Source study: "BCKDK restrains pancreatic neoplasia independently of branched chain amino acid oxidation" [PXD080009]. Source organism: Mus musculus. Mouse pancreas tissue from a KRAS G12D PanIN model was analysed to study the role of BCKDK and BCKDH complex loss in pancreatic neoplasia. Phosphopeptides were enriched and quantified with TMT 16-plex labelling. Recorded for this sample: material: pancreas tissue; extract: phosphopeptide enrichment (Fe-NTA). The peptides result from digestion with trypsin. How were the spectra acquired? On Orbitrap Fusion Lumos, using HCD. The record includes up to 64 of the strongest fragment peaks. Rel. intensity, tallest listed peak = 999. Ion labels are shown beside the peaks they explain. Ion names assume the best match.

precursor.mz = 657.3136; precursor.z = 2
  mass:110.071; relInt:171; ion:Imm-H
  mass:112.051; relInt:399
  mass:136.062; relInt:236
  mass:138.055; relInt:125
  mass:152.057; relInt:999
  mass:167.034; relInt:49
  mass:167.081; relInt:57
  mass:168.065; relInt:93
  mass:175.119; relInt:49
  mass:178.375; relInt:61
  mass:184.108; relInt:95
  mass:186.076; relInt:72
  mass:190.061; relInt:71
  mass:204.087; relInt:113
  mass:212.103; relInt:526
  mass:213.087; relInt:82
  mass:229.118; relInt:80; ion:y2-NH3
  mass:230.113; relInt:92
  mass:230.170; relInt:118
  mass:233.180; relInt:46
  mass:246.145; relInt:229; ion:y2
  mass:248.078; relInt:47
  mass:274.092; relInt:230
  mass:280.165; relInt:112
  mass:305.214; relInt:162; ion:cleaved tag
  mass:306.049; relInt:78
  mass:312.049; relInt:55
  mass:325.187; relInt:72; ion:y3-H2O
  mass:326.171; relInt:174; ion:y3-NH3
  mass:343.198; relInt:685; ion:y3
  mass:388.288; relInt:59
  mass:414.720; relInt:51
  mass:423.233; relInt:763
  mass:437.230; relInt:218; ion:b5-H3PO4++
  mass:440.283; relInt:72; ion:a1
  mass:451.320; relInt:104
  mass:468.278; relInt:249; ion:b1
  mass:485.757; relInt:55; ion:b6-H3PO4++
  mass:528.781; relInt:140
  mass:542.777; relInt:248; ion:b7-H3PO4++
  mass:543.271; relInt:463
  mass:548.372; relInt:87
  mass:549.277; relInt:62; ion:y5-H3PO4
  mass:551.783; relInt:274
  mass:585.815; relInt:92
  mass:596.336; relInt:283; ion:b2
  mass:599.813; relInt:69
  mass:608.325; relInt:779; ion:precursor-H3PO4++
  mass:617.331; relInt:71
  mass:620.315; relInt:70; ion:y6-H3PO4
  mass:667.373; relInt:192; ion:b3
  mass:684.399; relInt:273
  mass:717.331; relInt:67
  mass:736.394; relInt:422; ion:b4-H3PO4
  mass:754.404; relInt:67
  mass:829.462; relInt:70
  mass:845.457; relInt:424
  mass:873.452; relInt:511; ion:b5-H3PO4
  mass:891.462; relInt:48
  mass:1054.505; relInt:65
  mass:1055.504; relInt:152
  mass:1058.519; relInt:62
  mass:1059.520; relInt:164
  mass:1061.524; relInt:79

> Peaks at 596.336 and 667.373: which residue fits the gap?
The step is 71.037; alanine (A) has residue mass 71.037 and matches it.

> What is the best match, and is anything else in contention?
(+304.21)-YQAS(+79.97)HPNL
Match probability: 0.99

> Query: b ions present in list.
b1, b2 and b3.

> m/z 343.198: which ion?
The peak at m/z 343.198 is y3: the last 3 residues (PNL), charge 1+.